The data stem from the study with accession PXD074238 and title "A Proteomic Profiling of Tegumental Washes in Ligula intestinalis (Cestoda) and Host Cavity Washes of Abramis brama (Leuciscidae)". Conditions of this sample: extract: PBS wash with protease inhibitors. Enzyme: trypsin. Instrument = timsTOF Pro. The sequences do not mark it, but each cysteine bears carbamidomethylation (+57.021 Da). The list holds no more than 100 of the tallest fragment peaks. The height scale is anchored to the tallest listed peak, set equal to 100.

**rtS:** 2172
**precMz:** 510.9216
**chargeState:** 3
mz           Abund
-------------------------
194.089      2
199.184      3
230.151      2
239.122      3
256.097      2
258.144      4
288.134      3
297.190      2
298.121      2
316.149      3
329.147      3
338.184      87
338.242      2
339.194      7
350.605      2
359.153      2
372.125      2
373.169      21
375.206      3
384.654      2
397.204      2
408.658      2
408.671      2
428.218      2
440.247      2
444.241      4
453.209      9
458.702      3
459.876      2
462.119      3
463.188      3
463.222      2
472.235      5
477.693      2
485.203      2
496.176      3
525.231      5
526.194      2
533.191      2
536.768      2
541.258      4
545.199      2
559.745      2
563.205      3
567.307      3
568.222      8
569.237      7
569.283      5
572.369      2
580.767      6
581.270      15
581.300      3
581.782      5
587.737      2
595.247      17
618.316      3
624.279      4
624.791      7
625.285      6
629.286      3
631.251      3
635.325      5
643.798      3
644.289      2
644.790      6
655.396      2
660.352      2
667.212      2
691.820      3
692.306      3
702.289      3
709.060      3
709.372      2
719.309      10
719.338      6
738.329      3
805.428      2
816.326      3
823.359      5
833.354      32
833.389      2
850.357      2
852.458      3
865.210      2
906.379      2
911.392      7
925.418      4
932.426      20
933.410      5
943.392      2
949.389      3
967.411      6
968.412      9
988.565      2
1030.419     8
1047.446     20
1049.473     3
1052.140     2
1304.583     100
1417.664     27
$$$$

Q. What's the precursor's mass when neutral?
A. 1529.743 Da, obtained as 3 × (m/z − 1.00728).

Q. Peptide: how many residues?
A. Residues: 13.

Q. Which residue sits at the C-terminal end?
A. R (arginine).

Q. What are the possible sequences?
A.
1. LLGSIDVNHDEYR (confidence 98%)

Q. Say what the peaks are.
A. [(338.184, "y2+"), (719.309, "y5+"), (833.354, "y6+"), (932.426, "y7+"), (1047.446, "y8+"), (580.767, "y9++"), (624.279, "y10++"), (1304.583, "y11+"), (1417.664, "y12+"), (702.289, "y5-NH3+"), (816.326, "y6-NH3+"), (408.671, "y6-NH3++"), (1030.419, "y8-NH3+"), (644.289, "y11-NH3++"), (258.144, "int LGS"), (316.149, "int SID"), (329.147, "int DVN"), (373.169, "int GSID"), (496.176, "int NHDE"), (545.199, "int HDEY")]

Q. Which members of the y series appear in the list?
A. y2, y5, y6, y7, y8, y9, y10, y11 and y12.

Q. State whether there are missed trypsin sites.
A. It has none.

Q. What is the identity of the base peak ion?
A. The ion at m/z 1304.583 is y11+, corresponding to the last 11 residues (GSIDVNHDEYR), charge 1+.

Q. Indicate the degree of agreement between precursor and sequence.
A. Computed m/z 510.9231, giving -2.9 ppm error.